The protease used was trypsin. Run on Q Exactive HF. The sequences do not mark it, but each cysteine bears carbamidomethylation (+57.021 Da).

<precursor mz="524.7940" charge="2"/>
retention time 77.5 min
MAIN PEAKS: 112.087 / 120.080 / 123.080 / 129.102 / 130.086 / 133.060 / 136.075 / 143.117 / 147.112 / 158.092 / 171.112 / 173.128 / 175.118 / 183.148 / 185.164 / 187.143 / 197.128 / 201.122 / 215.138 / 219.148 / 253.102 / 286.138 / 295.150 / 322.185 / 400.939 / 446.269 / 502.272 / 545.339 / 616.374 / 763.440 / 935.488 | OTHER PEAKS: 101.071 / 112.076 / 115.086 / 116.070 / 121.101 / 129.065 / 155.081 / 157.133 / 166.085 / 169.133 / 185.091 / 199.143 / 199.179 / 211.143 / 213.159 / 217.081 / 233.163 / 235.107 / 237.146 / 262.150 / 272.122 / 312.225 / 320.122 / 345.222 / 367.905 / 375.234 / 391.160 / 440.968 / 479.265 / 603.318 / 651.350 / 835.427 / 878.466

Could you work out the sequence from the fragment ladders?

The precursor at m/z 524.7940 with charge 2+ has a neutral mass of 1047.573 Da.

For the y series, read from the C-terminus and start from water plus a proton (19.018):
y1 175.118: +156.100 = R
y2 262.150: +87.032 = S
y3 375.234: +113.084 = L/I
y4 446.269: +71.035 = A
y5 545.339: +99.070 = V
y6 616.374: +71.035 = A
y7 763.440: +147.066 = F
y8 878.466: +115.026 = D
y9 935.488: +57.022 = G
Delta mass, final y ion to intact peptide (MH+): 113.09 = L/I

In the b series, reading runs from the N-terminus and begins at a proton (1.007):
b2 171.112: +170.105 = a gap consistent with A + V, or G + L/I
b3 286.138: +115.026 = D
b(n) 603.318: +317.180 = a stretch that the mass alone does not identify

The peptide that matches is LGDFAVALSR, with a calculated mass of 1047.571 Da. Telling L from I takes more than these masses.

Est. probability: 99%
Annotation: 112.087 [Imm-R-NH3] | 120.080 [Imm-F] | 143.117 [a2] | 158.092 [y1-NH3] | 171.112 [b2] | 173.128 [internal-LS-CO] | 175.118 [y1] | 201.122 [internal-LS] | 262.150 [y2] | 286.138 [b3] | 320.122 [internal-GDF] | 375.234 [y3] | 391.160 [internal-GDFA] | 446.269 [y4] | 545.339 [y5] | 603.318 [b6] | 616.374 [y6] | 763.440 [y7] | 878.466 [y8] | 935.488 [y9]